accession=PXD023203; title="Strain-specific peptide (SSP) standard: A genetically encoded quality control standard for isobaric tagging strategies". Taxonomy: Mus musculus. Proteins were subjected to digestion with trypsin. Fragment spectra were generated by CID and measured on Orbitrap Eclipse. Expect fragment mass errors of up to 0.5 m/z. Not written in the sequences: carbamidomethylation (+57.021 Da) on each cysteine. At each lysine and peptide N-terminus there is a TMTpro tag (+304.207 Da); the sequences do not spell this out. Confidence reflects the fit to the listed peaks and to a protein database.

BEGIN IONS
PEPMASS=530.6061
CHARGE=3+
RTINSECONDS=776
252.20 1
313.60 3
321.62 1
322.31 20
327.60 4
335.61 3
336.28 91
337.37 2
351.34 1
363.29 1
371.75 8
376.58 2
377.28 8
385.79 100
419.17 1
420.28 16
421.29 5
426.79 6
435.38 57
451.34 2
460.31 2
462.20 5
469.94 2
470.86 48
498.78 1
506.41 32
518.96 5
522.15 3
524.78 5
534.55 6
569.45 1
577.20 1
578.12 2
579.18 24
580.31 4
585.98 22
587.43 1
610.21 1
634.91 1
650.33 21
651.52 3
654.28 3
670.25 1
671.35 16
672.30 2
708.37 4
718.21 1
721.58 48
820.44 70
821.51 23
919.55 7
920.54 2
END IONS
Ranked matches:
#1 DNHVVAAGSMER (prob. 99%)
Formula: C59[13C]7H109N19[15N]2O22S
Share of listed intensity explained: 80%
Bonds covered: 7 of 11
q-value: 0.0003
Source protein: Nicotinate-nucleotide pyrophosphorylase [carboxylating] (Qprt, Q91X91)
Protein positions: 172-183
Taxon: Mus musculus
Order not fixed by the main ion series: N2-H3, V5-A6, S9-E11
Marked peaks: b3++ 336.28; b4++ 385.79; b1 420.28; b1 iso1 421.29; y3 or b5++ 435.38; b6++ 470.86; b7++ or a2 506.41; y4 522.15; parent-H2O+++ 524.78; y5 579.18; y5 iso1 580.31; y11++ 585.98; y6 650.33; y6 iso1 651.52; b3-NH3 654.28; b3 671.35; b3 iso1 672.30; b11++ 708.37; y8 820.44; y8 iso1 821.51; y9 919.55; y9 iso1 920.54